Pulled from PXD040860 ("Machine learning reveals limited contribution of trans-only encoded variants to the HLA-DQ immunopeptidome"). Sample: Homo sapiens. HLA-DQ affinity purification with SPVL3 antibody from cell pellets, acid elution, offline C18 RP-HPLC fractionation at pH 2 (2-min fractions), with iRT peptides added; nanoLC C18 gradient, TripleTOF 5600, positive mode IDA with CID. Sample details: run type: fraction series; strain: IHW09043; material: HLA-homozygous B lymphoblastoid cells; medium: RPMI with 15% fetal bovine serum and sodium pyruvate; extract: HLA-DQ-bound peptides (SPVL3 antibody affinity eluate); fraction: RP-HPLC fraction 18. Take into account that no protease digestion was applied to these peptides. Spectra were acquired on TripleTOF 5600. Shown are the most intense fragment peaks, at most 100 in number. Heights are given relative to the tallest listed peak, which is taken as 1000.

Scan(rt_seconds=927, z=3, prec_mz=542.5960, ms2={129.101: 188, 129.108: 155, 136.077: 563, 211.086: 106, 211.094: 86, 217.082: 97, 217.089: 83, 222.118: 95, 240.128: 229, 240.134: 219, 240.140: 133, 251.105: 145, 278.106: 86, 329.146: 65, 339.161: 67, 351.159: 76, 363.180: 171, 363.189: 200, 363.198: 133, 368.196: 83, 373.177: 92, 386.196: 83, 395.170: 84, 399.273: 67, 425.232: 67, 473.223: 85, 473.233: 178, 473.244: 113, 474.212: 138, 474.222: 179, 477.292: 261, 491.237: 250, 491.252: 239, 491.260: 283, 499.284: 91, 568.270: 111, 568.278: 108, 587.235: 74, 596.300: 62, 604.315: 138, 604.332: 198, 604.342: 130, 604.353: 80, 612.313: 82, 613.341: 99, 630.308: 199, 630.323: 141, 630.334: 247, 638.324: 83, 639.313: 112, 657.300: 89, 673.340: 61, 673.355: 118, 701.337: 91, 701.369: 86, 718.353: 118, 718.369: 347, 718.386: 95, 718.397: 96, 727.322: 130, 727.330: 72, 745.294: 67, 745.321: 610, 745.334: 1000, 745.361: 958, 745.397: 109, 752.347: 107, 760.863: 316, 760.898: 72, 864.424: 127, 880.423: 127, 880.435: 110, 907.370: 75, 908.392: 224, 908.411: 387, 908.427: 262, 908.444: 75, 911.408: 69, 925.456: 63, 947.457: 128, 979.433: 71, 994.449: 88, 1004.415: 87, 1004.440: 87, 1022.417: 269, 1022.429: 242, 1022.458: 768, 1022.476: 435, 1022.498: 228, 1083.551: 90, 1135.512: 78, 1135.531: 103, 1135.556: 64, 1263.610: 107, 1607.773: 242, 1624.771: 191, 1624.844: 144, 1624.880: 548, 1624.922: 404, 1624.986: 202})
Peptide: DGRTLSDYNIQKES - 99%
Elemental formula: C67H108N20O27; Monoisotopic mass: 1624.7693 Da; Share of listed intensity explained: 32%; Cleavages seen: 7 of 13; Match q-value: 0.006; Observed mass: 1624.766 Da; Residues the ladder does not order: D1-S6, K12-E13
Identified fragments: 363.19 (y3), 491.25 (y4), 604.33 (y5), 718.37 (y6), 630.32 (b6), 745.36 (b7), 373.18 (b7++), 908.41 (b8), 1022.46 (b9), 1135.53 (b10), 568.27 (b10++), 1263.61 (b11), 760.86 (b13++), 217.08 (y2-H2O), 473.23 (y4-H2O), 474.22 (y4-NH3), 701.34 (y6-NH3), 864.42 (y7-NH3), 979.43 (y8-NH3), 612.31 (b6-H2O), 727.33 (b7-H2O), 1004.44 (b9-H2O), 752.35 (b13-NH3++), 880.42 (a8), 136.08 (Imm-Y)